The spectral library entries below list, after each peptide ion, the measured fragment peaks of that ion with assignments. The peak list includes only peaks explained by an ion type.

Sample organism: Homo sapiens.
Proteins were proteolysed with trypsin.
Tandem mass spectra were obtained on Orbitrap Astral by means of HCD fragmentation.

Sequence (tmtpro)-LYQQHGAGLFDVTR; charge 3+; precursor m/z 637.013
110.071,1.00(imm H) 120.081,0.06(imm F) 136.075,0.28(imm Y) 158.092,0.09(y1-NH3) 175.119,0.26(y1) 195.087,0.08(HG internal) 259.140,0.07(y2-NH3) 305.214,0.10(intact tag) 375.234,0.39(y3) 390.305,0.07(a1)
418.298,0.45(b1) 487.773,0.09(b5 2+) 490.262,0.08(y4) 507.768,0.05(b6-NH3 2+) 516.281,0.13(b6 2+) 536.781,0.12(y10 2+) 551.798,0.06(b7 2+) 581.362,0.45(b2) 681.426,0.05(a3) 709.422,0.38(b3)
750.415,0.07(y6) 807.435,0.29(y7) 809.481,0.12(a4) 837.474,0.19(b4) 878.474,0.16(y8) 935.493,0.76(y9) 1072.553,0.26(y10) 1183.579,0.06(y11-NH3) 1200.618,0.07(y11)
Assignment confidence: very high

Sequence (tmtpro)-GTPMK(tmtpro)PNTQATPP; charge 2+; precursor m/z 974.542
116.070,0.22(y1) 213.123,1.00(y2) 305.212,0.16(intact tag) 313.148,0.06(PNT internal) 362.235,0.12(b1) 435.293,0.07(a2) 463.282,0.21(b2) 610.867,0.05(b6 2+) 661.398,0.07(PMK(tmtpro) internal) 663.380,0.04(a4)
667.896,0.21(b7 2+) 691.372,0.21(b4) 718.418,0.22(b8 2+) 773.437,0.07(b9-H2O 2+) 782.447,0.28(b9 2+) 809.448,0.09(b10-NH3 2+) 817.960,0.07(b10 2+) 859.484,0.17(b11-H2O 2+) 859.966,0.07(b11-NH3 2+) 868.482,0.31(b11 2+)
965.552,0.09(parent-H2O 2+) 1123.688,0.05(b5) 1563.891,0.06(b9)
Assignment confidence: very high